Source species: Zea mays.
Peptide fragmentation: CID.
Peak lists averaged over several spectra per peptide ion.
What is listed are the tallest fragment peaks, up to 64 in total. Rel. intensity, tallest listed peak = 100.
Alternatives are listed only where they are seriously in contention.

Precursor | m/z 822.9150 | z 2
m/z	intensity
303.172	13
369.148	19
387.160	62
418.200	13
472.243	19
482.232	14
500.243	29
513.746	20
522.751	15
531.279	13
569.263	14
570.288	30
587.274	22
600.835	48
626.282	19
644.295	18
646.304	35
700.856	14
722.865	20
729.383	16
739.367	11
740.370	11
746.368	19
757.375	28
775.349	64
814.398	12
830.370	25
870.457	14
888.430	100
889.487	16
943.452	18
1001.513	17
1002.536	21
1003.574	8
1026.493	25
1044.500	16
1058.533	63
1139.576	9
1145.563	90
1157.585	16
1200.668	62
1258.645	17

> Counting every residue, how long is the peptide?
Peptide length = 14 residues.

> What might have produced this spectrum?
EAWLSGILEDLDQR - confident, 99%

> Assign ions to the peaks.
y7	888.43
y10	1145.56
y6	775.35
y9	1058.53
b3	387.16
y5	646.30
b4	500.24
b7	757.38
b5	587.27
y12^2	722.87
a4	472.24
b6-H2O	626.28
b3-H2O	369.15
b6	644.30
y8	1001.51
y11	1258.65
a7	729.38
b8	870.46
b5-H2O	569.26
b4-H2O	482.23
y2	303.17
y4	531.28
y3	418.20
precursor-NH3^2	814.40
b7-H2O	739.37

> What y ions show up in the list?
y2, y3, y4, y5, y6, y7, y8, y9, y10, y11 and y12.

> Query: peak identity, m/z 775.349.
m/z 775.349 = y6; the last 6 residues (EDLDQR), charge 1+.